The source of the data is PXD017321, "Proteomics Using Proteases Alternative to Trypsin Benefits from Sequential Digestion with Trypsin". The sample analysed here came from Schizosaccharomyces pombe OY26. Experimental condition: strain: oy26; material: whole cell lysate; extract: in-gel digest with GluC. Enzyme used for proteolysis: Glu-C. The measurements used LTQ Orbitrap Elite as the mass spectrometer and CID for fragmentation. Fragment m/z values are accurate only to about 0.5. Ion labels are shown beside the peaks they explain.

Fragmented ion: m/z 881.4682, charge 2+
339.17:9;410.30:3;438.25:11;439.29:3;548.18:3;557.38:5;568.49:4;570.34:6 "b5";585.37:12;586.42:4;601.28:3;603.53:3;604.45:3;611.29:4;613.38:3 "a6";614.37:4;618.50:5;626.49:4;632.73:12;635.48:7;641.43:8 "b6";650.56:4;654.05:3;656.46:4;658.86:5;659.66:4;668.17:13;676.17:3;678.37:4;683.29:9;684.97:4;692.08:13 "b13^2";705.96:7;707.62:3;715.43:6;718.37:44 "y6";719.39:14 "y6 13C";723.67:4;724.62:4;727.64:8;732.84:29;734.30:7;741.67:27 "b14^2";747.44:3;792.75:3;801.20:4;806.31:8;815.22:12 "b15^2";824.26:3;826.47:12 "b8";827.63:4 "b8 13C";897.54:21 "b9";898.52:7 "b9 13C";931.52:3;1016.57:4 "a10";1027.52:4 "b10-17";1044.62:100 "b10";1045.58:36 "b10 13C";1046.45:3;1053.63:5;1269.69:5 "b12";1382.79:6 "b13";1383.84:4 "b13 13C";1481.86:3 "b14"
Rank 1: LRQATAGQAFPQLVFD - high, 99%
Modifications: none
Precursor error: +0.5 ppm
Cleavage: one end was not made by the enzyme
Order taken from the database: L1-T5, G7-Q8, P11-Q12